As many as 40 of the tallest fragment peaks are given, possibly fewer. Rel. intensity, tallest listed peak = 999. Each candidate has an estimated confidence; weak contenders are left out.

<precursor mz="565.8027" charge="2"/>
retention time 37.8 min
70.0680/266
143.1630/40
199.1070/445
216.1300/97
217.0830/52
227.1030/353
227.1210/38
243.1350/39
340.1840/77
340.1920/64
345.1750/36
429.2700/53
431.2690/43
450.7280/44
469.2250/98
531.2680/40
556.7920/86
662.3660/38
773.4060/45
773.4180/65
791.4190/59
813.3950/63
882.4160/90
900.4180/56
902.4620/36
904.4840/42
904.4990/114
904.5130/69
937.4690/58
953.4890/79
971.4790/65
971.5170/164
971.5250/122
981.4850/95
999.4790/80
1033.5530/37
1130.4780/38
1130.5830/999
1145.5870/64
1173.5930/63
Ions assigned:
mz,ion
70.07,Imm-P
199.11,a(2)
217.08,ES internal
227.10,b(2)
243.14,EL internal
340.18,b(3)
345.18,ESK internal
450.73,b(8)^2+
469.23,b(4)
556.79,p-H2O^2+
662.37,y(6)
773.41,y(7)-H2O
791.42,y(7)
813.40,b(7)
882.42,b(8)-H2O
900.42,b(8)
904.50,y(8)
981.49,b(9)-H2O
1033.55,y(9)
Candidate: PELESKESVL 99%
Mods: none
Backbone bonds with an ion: 6 of 9
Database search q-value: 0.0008
Measured neutral mass: 1129.591 Da
Order not fixed by the main ion series: S5-E7, V9-L10

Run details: Sampled organism(s): Homo sapiens. Conditions of this sample: strain: LCL 721.220; material: B-lymphoblast cell line; genotype: HLA-B*44:05 with tapasin; extract: MHC class I immunoaffinity purified peptides, acid eluted; fraction: 4. Which protease was used? None; the peptides were measured undigested. Note that the instrument was TripleTOF 5600.